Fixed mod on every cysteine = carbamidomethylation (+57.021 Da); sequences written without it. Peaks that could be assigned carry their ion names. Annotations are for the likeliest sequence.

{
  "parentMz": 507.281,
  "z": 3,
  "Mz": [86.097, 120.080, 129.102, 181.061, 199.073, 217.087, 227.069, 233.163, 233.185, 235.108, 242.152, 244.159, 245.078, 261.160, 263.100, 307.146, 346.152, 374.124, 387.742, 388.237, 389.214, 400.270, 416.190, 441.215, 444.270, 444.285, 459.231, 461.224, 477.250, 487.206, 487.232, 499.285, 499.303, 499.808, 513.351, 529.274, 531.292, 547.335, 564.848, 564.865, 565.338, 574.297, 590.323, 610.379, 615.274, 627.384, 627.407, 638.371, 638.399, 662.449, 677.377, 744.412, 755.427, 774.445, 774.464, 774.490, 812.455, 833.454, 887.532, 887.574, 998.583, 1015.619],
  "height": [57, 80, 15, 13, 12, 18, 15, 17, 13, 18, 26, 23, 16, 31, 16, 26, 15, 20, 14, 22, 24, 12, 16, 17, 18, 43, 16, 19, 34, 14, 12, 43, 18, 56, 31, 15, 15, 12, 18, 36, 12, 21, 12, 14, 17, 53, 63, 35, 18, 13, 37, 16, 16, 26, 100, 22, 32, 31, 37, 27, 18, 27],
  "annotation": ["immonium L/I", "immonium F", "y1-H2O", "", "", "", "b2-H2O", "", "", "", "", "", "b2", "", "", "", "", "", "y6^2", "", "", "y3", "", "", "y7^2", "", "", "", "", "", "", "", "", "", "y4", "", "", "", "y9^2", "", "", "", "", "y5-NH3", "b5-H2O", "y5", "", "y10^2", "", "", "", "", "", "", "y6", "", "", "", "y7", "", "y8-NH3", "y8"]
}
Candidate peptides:
  EDFLQLFNLRPK 99%
Modified residues: none
Elemental formula: C71H110N18O19
Theoretical neutral mass: 1518.8195 Da
Organism: Homo sapiens
Measured neutral mass: 1518.821 Da

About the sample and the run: Species: Homo sapiens. The peptides come from proteins digested with trypsin. The instrument was TripleTOF 5600.